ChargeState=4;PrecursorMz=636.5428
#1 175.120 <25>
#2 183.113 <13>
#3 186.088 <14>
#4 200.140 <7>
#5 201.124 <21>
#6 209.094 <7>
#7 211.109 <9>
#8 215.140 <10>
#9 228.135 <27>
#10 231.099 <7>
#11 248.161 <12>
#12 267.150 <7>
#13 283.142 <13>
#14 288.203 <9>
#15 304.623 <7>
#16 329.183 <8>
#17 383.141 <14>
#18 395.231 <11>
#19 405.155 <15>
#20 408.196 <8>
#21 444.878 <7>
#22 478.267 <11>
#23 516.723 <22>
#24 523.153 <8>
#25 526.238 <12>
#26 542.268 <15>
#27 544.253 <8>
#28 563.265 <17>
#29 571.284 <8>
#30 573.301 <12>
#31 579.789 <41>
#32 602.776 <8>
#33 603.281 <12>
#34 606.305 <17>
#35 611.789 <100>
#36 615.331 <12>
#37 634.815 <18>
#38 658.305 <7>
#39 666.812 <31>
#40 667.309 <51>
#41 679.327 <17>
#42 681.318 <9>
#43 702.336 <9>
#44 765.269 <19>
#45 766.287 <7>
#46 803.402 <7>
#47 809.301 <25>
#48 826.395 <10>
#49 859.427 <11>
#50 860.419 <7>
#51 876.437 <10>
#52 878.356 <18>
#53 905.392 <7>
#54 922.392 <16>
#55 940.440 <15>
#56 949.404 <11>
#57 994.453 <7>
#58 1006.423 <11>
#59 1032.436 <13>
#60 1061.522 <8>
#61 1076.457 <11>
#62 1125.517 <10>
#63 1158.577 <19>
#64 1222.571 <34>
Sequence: LNATNIELATVQPGQNFHM(ox)FTK, carrying an iron(III) ion in place of three protons (+52.911 Da) at an undetermined site (0.90)
Species: Homo sapiens
Measured neutral mass: 2542.142 Da
Peak labels:
183.113 → int(TV-H2O)
186.088 → int(NA)
200.140 → a2
201.124 → int(TV)
211.109 → b2-NH3
228.135 → b2
248.161 → y2
283.142 → int(QPG)
329.183 → int(TNI)
395.231 → y3
408.196 → y10(3+)
478.267 → y4-CH4SO
526.238 → y8-NH3(2+)
542.268 → y4
544.253 → int(PGQNF)
563.265 → y9(2+)
579.789 → y10-CH4SO(2+)
603.281 → y10-NH3(2+)
611.789 → y10(2+)
615.331 → y5-CH4SO
666.812 → y11-H2O(2+)
667.309 → y11-NH3(2+)
679.327 → y5
681.318 → int(PGQNFH)
809.301 → b7
826.395 → y6
859.427 → y15-NH3(2+)
876.437 → y7-CH4SO
922.392 → b8
940.440 → y7
1061.522 → y9-CH4SO
1076.457 → b10-H2O
1125.517 → y9
1158.577 → y10-CH4SO
1222.571 → y10

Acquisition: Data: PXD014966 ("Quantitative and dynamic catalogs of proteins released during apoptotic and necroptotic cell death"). Organism: Homo sapiens. The sample: time: 1 h; method: label-free. The digestion used trypsin. Fragmentation | HCD.